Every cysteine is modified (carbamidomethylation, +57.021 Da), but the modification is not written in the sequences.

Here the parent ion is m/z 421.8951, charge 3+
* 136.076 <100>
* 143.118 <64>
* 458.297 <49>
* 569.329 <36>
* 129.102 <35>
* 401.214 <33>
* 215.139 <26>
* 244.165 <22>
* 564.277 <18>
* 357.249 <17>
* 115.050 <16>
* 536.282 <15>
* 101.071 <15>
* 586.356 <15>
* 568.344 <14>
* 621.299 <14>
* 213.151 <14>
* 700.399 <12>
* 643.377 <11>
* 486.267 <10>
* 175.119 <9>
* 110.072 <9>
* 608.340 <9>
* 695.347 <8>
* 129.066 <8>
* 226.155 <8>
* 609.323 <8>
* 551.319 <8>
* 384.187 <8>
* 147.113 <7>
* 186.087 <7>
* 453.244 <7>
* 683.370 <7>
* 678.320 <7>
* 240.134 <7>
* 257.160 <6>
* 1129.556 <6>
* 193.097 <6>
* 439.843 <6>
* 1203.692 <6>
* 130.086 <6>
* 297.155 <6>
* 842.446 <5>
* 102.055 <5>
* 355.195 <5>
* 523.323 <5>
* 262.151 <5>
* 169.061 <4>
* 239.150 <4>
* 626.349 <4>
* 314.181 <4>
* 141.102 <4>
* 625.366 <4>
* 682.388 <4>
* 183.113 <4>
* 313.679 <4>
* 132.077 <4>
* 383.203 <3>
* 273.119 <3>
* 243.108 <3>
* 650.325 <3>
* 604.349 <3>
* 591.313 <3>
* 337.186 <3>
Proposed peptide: KQSGYGGQTKPI
Match confidence: secure, 98%
Elemental formula: C55H90N16O18; Calculated monoisotopic mass: 1262.6619 Da; Mass error: +1.2 ppm; Explained intensity: 57%; Protein match: 60S ribosomal protein L44-like (LOC104219623, A0A1U7VKU7); Measured neutral mass: 1262.663 Da
Annotated peaks: y3 357.25, y4 458.30, y5 586.36, y6 643.38, y7 700.40, b2 257.16, b4 401.21, b5 564.28, b6 621.30, b7 678.32, y5-H2O 568.34, y5-NH3 569.33, y6-H2O 625.37, y6-NH3 626.35, y6-NH3^2 313.68, y7-H2O 682.39, y7-NH3 683.37, b2-H2O 239.15, b2-NH3 240.13, b4-H2O 383.20, b4-NH3 384.19, a5 536.28, a7 650.33, internal-GG 115.05, internal-GQ 186.09, internal-KP 226.16, internal-GGQ 243.11, internal-QSG 273.12, imm(Q) 101.07, imm(Y) 136.08

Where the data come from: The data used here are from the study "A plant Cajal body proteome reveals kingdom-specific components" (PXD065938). Source organism: Nicotiana benthamiana. Sample details: material: leaf; extract: streptavidin-enriched biotinylated proteins; treatment: biotin labelling; method: Q Exactive HF, top7; pooled peak list. The digesting enzyme was trypsin. Where isotope peaks gave a fragment's charge, it was converted to its singly charged m/z.